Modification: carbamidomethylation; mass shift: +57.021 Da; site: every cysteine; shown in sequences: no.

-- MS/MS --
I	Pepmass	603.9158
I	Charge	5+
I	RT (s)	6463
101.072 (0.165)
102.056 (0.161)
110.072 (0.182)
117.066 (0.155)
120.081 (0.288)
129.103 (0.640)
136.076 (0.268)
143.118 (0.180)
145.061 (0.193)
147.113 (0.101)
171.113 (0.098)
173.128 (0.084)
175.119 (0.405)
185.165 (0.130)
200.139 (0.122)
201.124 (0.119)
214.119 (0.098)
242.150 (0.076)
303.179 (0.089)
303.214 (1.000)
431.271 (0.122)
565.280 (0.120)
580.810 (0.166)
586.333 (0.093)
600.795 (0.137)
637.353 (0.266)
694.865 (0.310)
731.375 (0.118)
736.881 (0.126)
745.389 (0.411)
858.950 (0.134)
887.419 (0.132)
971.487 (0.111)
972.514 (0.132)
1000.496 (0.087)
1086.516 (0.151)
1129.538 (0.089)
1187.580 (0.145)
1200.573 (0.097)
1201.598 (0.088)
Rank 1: SGDETRLQLEAVNITDLSENRKQDKR, 0.90
Elemental formula: C123H211N41O47; Calculated monoisotopic mass: 3014.5381 Da; Mass error: +1.5 ppm; Backbone bonds with an ion: 12 of 25; Protein match: Interleukin-1 receptor antagonist protein (IL1RN, P18510); Measured neutral mass: 3014.543 Da
Explained peaks: y2 303.214 | y12^2+ 745.389 | y1 175.119 | y11^2+ 694.865 | y10^2+ 637.353 | b2 145.061 | int AV-CO 143.118 | y9^2+ 580.810 | imm(Q) 101.072 | imm(E) 102.056 | a2 117.066 | b11^2+ 600.795 | y14^2+ 858.950 | b8 887.419 | a9 972.514 | y12-NH3^2+ 736.881 | b10^2+ 565.280 | int LS 201.124 | int AV 171.113 | int VN 214.119 | b11 1200.573 | b10 1129.538 | b9 1000.496 | int LS-CO 173.128 | int LQ 242.150

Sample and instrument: In terms of species, the sample is from Homo sapiens. Sample conditions: material: peripheral blood mononuclear cells; treatment: inflammatory stimulation; extract: cytoplasmic protein fraction; method: Q Exactive, shotgun LC-MS/MS. Digest: trypsin. Fragmentation type: HCD.